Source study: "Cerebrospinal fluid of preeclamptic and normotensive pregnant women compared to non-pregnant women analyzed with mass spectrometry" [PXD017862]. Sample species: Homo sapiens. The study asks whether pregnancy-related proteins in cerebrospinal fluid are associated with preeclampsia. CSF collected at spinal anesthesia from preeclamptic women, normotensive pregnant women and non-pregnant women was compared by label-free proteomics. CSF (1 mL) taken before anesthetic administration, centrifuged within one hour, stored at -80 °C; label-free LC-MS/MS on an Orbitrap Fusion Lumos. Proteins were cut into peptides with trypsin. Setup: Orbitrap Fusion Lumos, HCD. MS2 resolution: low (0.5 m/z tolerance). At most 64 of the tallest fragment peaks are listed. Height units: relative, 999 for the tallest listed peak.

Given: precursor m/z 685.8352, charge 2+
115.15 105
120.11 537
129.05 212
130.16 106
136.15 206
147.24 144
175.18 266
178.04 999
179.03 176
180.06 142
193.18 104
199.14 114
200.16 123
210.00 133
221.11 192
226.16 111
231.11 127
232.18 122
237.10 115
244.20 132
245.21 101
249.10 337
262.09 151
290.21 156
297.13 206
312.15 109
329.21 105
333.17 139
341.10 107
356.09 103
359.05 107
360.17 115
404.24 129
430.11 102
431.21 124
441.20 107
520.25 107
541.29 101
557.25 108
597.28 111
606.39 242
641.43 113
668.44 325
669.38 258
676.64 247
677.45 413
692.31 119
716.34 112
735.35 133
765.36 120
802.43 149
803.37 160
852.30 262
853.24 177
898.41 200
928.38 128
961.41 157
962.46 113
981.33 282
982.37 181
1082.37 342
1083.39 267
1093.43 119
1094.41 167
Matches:
1. VCNRYEFLNGR, very high, 99%
Molecular formula: C59H91N19O17S | Theoretical neutral mass: 1369.6561 Da | Mass error: -0.2 ppm | Bond coverage: 3 of 10 | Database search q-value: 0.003 | Taxon: Homo sapiens | Neutral mass: 1369.656 Da | Residues whose order the peaks leave open: V1-R4, F7-R11
Peaks accounted for: imm F = 120.11, y1 or a2 = 175.18, y5 = 606.39, imm Y = 136.15, y7 = 898.41, y6 = 735.35, b6 = 765.36, y3-NH3 = 329.21